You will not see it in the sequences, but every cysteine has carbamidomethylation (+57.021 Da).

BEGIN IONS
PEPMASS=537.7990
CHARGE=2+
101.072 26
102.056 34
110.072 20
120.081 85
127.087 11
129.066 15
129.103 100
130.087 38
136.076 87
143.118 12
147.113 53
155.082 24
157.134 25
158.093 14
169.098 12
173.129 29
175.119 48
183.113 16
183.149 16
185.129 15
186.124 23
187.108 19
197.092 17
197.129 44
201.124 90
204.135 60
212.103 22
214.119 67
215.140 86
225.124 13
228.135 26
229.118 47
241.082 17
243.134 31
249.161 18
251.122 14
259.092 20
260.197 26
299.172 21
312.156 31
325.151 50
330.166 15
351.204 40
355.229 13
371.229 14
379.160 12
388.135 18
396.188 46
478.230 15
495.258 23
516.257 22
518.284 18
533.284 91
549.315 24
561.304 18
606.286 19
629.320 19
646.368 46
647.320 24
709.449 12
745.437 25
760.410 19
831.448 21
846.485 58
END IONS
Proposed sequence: VETVLPNFR [firm, 99%]
PTMs: none | Calculated monoisotopic mass: 1073.5869 Da | Backbone bonds with an ion: 5 of 8 | Protein: Epoxide hydrolase (NCU00350, Q7RZL5) | Protein positions: 179-187 | Taxon: Neurospora crassa
Ions assigned: 533.284 -> y4, 201.124 -> a2, 120.081 -> immonium F, 846.485 -> y7, 175.119 -> y1, 229.118 -> b2, 646.368 -> y5, 102.056 -> immonium E, 312.156 -> b3-H2O, 745.437 -> y6, 516.257 -> y4-NH3, 330.166 -> b3, 158.093 -> y1-NH3

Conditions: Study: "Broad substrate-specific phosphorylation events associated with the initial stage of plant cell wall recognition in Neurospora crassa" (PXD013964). The sample was prepared from Neurospora crassa. Recorded for this sample: strain: FGSC 2489; genotype: wild type; medium: Vogel's salts, pre-grown on 2% sucrose; treatment: D-galacturonic acid + L-rhamnose; dose: 1 mM each; time: 2 minute. Peptides were generated by digestion with trypsin. MS instrument: Q Exactive.